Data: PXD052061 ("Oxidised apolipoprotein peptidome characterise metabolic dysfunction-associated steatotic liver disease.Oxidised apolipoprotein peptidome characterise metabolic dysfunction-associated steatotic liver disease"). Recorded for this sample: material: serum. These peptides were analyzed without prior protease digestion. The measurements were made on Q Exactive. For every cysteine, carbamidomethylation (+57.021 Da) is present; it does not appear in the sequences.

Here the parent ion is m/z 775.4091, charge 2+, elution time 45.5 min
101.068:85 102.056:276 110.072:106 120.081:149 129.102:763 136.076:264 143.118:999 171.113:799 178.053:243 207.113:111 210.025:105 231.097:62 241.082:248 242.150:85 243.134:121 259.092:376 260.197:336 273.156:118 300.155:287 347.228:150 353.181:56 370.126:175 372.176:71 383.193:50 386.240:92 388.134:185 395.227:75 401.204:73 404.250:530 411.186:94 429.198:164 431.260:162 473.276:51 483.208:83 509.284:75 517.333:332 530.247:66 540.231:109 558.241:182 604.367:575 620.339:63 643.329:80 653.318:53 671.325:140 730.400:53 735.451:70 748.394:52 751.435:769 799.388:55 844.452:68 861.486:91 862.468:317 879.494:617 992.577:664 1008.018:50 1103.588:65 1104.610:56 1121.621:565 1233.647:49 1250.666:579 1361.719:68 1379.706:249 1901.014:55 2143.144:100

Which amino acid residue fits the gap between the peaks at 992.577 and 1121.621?
The step is 129.044; glutamate (E) has residue mass 129.043 and matches it.

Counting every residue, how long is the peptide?
It has 14 residues.

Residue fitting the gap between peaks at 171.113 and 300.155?
Gap: 129.042 | Match: glutamate (E) | Residue mass: 129.043

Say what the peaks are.
- y2, 260.197
- y3, 347.228
- y4, 404.250
- y5, 517.333
- y6, 604.367
- y7, 751.435
- y8, 879.494
- y9, 992.577
- y10, 1121.621
- y11, 1250.666
- y12, 1379.706
- b2, 171.113
- b3, 300.155
- b4, 429.198
- b5, 558.241
- b6, 671.325
- b7, 799.388
- y4-H2O, 386.240
- y8-H2O, 861.486
- y8-NH3, 862.468
- y11-NH3, 1233.647
- b4-H2O, 411.186
- b5-H2O, 540.231
- b6-H2O, 653.318
- a2, 143.118
- a4, 401.204
- a5, 530.247
- a6, 643.329
- internal EE-CO, 231.097
- internal EE-H2O, 241.082
- internal LQ, 242.150
- internal LE, 243.134
- internal EE, 259.092
- internal GSK, 273.156
- internal EEE-H2O, 370.126
- internal LEE, 372.176
- internal EEE, 388.134
- immonium E, 102.056
- immonium F, 120.081

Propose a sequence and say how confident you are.
GLEEELQFSLGSKI
How sure: confident

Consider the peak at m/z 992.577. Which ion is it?
The signal at m/z 992.577 corresponds to y9, namely the last 9 residues (LQFSLGSKI), charge 1+.

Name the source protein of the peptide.
Complement C4-A (C4A, P0C0L4), residues 1353 to 1366; number of other genes with the same peptide: 1.